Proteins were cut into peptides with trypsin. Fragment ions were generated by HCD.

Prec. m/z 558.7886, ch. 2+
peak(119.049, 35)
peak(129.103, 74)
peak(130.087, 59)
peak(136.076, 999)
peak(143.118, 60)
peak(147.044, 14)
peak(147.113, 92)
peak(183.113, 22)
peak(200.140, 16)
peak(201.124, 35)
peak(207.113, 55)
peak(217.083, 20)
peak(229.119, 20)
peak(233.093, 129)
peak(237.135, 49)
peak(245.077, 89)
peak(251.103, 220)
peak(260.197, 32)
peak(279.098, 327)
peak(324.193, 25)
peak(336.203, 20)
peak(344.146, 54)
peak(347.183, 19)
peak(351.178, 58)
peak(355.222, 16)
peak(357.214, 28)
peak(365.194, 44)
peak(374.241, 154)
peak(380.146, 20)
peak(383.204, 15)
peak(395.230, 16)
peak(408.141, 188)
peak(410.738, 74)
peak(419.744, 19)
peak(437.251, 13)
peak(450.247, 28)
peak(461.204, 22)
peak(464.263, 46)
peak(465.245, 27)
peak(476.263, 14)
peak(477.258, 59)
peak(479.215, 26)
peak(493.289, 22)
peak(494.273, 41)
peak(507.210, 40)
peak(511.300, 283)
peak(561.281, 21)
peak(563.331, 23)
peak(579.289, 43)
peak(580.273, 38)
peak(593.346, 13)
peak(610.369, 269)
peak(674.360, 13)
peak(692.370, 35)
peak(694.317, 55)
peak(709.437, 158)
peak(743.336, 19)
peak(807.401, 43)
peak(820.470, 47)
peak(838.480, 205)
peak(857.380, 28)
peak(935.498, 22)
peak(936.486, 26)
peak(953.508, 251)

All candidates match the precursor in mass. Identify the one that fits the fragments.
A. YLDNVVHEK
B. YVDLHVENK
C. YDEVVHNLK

Choice C (YDEVVHNLK).

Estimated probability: 0.99
Labelled peaks:
- 147.113: y1
- 260.197: y2
- 374.241: y3
- 511.300: y4
- 610.369: y5
- 709.437: y6
- 355.222: y6(2+)
- 838.480: y7
- 419.744: y7(2+)
- 953.508: y8
- 477.258: y8(2+)
- 279.098: b2
- 408.141: b3
- 507.210: b4
- 743.336: b6
- 857.380: b7
- 129.103: y1-18
- 130.087: y1-17
- 357.214: y3-17
- 493.289: y4-18
- 494.273: y4-17
- 593.346: y5-17
- 820.470: y7-18
- 410.738: y7-18(2+)
- 935.498: y8-18
- 936.486: y8-17
- 251.103: a2
- 380.146: a3
- 479.215: a4
- 201.124: internal-EV-28
- 217.083: internal-DE-28
- 229.119: internal-EV
- 237.135: internal-VH
- 245.077: internal-DE
- 336.203: internal-VVH
- 344.146: internal-DEV
- 351.178: internal-VHN
- 365.194: internal-HNL
- 450.247: internal-VVHN
- 464.263: internal-VHNL
- 465.245: internal-EVVH
- 136.076: imm. Y